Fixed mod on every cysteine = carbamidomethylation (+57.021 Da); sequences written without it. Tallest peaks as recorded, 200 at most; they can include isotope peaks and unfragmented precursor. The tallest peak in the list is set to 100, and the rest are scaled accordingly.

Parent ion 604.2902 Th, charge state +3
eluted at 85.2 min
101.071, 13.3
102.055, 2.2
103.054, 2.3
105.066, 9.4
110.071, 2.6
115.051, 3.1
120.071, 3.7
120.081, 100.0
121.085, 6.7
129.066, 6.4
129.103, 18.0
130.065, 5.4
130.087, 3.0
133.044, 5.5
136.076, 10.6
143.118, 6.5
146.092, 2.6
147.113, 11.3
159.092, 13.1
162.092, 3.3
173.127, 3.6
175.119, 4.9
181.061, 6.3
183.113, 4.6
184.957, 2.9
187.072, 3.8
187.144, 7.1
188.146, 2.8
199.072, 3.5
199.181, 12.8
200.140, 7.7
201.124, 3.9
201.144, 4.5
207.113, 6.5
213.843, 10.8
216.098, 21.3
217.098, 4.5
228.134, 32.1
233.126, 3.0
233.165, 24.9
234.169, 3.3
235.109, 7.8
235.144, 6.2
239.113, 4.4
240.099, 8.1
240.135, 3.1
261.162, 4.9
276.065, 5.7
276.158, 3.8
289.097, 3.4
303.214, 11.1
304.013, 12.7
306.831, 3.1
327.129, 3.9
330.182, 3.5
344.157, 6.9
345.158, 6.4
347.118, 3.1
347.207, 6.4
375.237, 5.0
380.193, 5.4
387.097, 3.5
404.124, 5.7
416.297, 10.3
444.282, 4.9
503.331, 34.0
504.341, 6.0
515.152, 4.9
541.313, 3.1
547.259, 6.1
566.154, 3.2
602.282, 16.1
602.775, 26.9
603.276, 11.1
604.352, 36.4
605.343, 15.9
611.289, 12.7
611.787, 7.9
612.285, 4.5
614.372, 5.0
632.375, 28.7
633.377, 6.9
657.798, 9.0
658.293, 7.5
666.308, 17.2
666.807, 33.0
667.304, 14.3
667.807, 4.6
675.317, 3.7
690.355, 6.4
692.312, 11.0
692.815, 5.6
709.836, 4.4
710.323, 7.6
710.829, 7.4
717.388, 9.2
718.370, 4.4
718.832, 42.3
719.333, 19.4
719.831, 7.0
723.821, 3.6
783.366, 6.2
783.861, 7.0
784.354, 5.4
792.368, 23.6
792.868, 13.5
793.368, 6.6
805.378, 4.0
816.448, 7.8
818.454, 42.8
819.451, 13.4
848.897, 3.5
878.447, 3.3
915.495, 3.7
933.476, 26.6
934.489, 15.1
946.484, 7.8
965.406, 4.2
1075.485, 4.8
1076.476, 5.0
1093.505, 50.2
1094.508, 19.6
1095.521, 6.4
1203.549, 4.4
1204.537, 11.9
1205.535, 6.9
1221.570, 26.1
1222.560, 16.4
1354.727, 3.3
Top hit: GGLFSQQCDWESLRK
Estimated confidence: 0.99
Modifications: only the fixed ones; Theoretical neutral mass: 1809.8468 Da; Error: +1.1 ppm; Share of listed intensity explained: 67%; Backbone bonds with an ion: 13 of 14; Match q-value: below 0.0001; Measured neutral mass: 1809.849 Da; Order not fixed by the main ion series: none
Peak labels: 101.07 imm. Q; 102.06 imm. E; 115.05 b2+; 120.08 imm. F; 121.09 imm. F isotope; 129.10 y1-H2O+; 130.09 y1-NH3+; 133.04 imm. C(cam); 147.11 y1+; 159.09 imm. W; 173.13 int(SL-CO); 183.11 int(SL-H2O); 200.14 a3+; 201.12 int(SL); 207.11 int(FS-CO); 216.10 int(SQ); 217.10 int(FS-H2O); 228.13 b3+; 233.17 int(LF-CO); 234.17 int(LF-CO) isotope; 235.11 int(FS); 261.16 int(LF); 276.07 int(CD); 289.10 int(QC); 303.21 y2+; 344.16 int(SQQ); 404.12 int(QCD); 416.30 y3+; 503.33 y4+; 547.26 y8++; 602.28 y9-H2O++; 611.29 y9++; 611.79 y9++ isotope; 612.29 y9++ 2nd isotope; 632.38 y5+; 633.38 y5+ isotope; 666.31 y10-H2O++; 666.81 y10-NH3++; 667.30 y10-NH3++ isotope; 667.81 y10-NH3++ 2nd isotope; 675.32 y10++; 709.84 y11-H2O++; 710.32 y11-NH3++; 710.83 y11-NH3++ isotope; 718.83 y11++; 719.33 y11++ isotope; 719.83 y11++ 2nd isotope; 783.37 y12-H2O++; 783.86 y12-NH3++; 792.37 y12++; 792.87 y12++ isotope; 793.37 y12++ 2nd isotope; 818.45 y6+; 819.45 y6+ isotope; 933.48 y7+; 1076.48 y8-NH3+; 1093.51 y8+; 1094.51 y8+ isotope; 1095.52 y8+ 2nd isotope; 1203.55 y9-H2O+; 1204.54 y9-NH3+; 1205.54 y9-NH3+ isotope; 1221.57 y9+

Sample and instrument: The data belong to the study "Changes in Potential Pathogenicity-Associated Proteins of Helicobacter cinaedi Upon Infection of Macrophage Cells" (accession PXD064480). The analysed material came from Helicobacter cinaedi CCUG 18818 = ATCC BAA-847. Recorded for this sample: strain: ATCC BAA-847. The proteins underwent trypsin digestion. What were the spectra measured on? Q Exactive HF.